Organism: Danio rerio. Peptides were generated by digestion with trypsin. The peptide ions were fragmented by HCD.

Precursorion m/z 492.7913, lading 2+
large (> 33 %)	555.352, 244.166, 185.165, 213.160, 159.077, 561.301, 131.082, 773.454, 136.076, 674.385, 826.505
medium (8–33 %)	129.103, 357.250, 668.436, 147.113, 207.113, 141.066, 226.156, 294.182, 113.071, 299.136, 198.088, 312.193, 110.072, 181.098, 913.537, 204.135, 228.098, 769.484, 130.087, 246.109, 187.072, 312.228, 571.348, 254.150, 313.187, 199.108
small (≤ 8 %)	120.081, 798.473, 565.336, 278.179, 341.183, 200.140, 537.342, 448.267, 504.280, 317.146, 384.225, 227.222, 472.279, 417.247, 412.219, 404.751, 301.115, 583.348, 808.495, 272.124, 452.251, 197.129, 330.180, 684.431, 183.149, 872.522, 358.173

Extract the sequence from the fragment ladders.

A precursor at m/z 492.7913 with charge 2+ means a neutral mass of 983.568 Da.

y series from the C-terminal end, starting value H2O + H+ (19.018):
y1 147.113: +128.095 = K
y2 244.166: +97.053 = P
y3 357.250: +113.084 = L/I
y5 555.352: +198.102 = tentatively P + T, order unknown
y6 668.436: +113.084 = L/I
y7 769.484: +101.048 = T
y8 826.505: +57.021 = G
y9 913.537: +87.032 = S
Step from the last y ion to MH+: 71.04 = A

b ladder as read from the N-terminus, with a proton (1.007) as the base:
b2 159.077: +158.070 = tentatively A + S, or G + T, order unknown
b4 317.146: +158.069 = tentatively A + S, or G + T, order unknown

That gives ASGTL[198.102 Da]LPK; these steps do not settle the rest. Any L could be I.

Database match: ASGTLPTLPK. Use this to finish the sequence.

PT accounts for the 198.102 gap (calc. 198.100).
Total: 983.565 Da calculated, 983.568 Da from the precursor.

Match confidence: confident, 99%
Matched peaks: 555.352 y5, 244.166 y2, 159.077 b2, 131.082 a2, 826.505 y8, 129.103 y1-18, 357.250 y3, 668.436 y6, 147.113 y1, 141.066 b2-18, 226.156 y2-18, 294.182 TLP-18 internal, 299.136 b4-18, 198.088 b3-18, 312.193 TLP internal, 181.098 PT-18 internal, 913.537 y9, 228.098 SGT-18 internal, 769.484 y7, 130.087 y1-17, 246.109 SGT internal, 199.108 PT internal, 278.179 y5^2, 537.342 y5-18, 448.267 y9-18^2, 317.146 b4, 412.219 b5-18, 404.751 y8-18^2, 808.495 y8-18
Probable co-eluting peptide: LVVLGSGGVGK/2 at m/z 493.31, with 204.135 y2, 213.160 b2, 312.228 b3, 417.247 y5, 504.280 y6, 561.301 y7, 674.385 y8, 773.454 y9, 872.522 y10